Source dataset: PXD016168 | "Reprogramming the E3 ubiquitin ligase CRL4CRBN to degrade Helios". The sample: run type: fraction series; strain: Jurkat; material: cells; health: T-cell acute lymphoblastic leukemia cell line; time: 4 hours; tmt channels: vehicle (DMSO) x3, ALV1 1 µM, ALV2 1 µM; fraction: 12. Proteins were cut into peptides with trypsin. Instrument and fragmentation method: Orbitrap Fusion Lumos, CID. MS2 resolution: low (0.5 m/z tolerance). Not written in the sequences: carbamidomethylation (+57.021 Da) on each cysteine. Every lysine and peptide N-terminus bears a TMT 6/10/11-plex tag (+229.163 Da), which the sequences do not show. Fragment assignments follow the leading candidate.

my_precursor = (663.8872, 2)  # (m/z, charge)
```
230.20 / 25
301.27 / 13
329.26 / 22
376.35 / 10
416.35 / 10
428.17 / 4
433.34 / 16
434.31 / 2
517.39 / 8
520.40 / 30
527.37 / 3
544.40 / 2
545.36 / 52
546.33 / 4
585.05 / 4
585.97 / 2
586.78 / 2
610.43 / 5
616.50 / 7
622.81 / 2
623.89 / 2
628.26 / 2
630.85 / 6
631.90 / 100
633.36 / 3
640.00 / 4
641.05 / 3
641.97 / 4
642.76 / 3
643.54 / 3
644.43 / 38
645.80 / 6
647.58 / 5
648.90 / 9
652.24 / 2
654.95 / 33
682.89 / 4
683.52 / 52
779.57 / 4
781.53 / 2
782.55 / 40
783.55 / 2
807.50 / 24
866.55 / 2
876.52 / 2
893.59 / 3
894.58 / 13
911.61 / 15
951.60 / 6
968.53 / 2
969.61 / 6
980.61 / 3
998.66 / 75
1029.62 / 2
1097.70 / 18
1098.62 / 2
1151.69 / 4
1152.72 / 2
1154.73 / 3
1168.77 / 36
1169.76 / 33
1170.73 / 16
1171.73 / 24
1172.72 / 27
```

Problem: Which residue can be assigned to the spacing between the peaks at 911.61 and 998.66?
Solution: Subtraction gives 87.05, which matches the residue mass of serine (S) (87.03).

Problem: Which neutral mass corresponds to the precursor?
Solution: 1325.760 Da, i.e. (m/z − 1.00728) × 2.

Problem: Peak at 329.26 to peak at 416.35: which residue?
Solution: Between the peaks lies a gap of 87.09, matching serine (S), for which the residue mass is 87.03.

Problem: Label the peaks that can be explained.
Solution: 301.27 a1, 329.26 b1, 376.35 y1, 416.35 b2, 433.34 y2, 434.31 y2 13C, 517.39 a3, 520.40 y3, 527.37 b3-H2O, 545.36 b3, 546.33 b3 13C, 616.50 a4, 644.43 b4, 654.95 precursor-H2O++, 683.52 y4, 779.57 a5, 782.55 y5, 783.55 y5 13C, 807.50 b5, 876.52 b6-H2O, 893.59 y6-H2O, 894.58 b6, 911.61 y6, 951.60 b7, 980.61 y7-H2O, 998.66 y7

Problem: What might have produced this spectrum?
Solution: VSEVYSGK 99%